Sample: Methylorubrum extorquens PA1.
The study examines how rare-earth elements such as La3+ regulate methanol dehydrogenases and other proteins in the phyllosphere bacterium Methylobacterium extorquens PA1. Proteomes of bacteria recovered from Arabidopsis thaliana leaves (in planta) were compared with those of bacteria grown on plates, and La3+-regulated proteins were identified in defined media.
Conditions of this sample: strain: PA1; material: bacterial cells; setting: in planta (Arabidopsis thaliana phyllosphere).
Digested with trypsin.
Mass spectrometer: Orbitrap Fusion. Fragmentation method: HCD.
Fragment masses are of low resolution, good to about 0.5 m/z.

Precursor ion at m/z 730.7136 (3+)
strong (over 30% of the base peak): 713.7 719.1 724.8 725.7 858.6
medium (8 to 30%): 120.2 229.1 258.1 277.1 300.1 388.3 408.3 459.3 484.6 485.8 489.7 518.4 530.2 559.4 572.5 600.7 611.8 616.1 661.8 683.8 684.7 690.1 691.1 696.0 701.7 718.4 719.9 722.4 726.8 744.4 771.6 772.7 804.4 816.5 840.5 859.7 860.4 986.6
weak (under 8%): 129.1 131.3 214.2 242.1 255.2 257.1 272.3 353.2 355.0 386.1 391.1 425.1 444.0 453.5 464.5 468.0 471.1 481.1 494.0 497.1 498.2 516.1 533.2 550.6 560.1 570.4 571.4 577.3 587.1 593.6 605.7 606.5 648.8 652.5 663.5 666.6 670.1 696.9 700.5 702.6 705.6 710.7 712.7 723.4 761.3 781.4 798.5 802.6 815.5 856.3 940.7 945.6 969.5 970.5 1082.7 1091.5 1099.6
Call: LDAMQANAFEIQSAQIALQK
Estimated probability: 0.99
Other possibilities: none close
Explained intensity: 30% | Bond coverage: 13 of 19 | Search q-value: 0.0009 | Source protein: DUF305 domain-containing protein (BK022_10350, A0A1S1P4X6) | Protein positions: 29-48 | Protein's organism: Methylorubrum extorquens | Observed mass: 2189.119 Da | Stretches of unproven order: L1-D2, M4-Q5, A6-N7, F9-E10, L18-K20
Peak labels: 388.3 y3, 459.3 y4, 572.5 y5, 700.5 y6, 771.6 y7, 858.6 y8, 986.6 y9, 550.6 y10++, 816.5 y15++, 229.1 b2, 300.1 b3, 559.4 b5, 744.4 b7, 815.5 b8, 408.3 b8++, 1091.5 b10, 840.5 y8-H2O, 969.5 y9-NH3, 724.8 precursor-H2O+++, 120.2 imm F, 859.7 y8 13C